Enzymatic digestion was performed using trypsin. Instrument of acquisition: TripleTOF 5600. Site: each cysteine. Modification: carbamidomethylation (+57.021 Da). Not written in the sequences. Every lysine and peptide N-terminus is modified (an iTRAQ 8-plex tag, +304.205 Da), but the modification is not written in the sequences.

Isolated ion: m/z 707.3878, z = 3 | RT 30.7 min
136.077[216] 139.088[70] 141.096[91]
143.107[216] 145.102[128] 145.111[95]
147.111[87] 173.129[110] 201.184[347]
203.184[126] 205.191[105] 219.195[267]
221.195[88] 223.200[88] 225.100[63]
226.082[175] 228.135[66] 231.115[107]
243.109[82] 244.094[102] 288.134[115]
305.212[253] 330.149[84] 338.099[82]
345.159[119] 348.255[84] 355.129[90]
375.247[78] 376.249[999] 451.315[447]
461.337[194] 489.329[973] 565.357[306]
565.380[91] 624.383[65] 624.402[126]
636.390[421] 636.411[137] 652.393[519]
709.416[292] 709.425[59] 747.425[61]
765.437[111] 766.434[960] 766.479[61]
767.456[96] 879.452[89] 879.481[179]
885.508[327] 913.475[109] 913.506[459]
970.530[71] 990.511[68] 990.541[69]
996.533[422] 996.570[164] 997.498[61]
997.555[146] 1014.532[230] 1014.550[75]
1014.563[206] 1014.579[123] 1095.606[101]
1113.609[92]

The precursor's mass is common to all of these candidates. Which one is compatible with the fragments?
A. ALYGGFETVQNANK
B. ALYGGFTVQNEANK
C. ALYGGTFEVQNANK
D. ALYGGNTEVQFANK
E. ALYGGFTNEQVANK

Answer: B
The b and y ions that match come to 9 for A, 13 for B, 9 for C, 8 for D and 10 for E.

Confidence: confident, 99%
What each peak is:
136.077: imm(Y)
228.135: internal VQ
243.109: internal QN
305.212: whole tag
348.255: a1
376.249: b1
451.315: y1
461.337: a2
489.329: b2
565.357: y2
624.402: a3
636.390: y3
652.393: b3
709.416: b4
747.425: y4-H2O
765.437: y4
766.434: b5
879.481: y5
885.508: a6
913.506: b6
990.511: y6-NH3
996.533: b7-H2O
1014.550: b7
1095.606: b8-H2O
1113.609: b8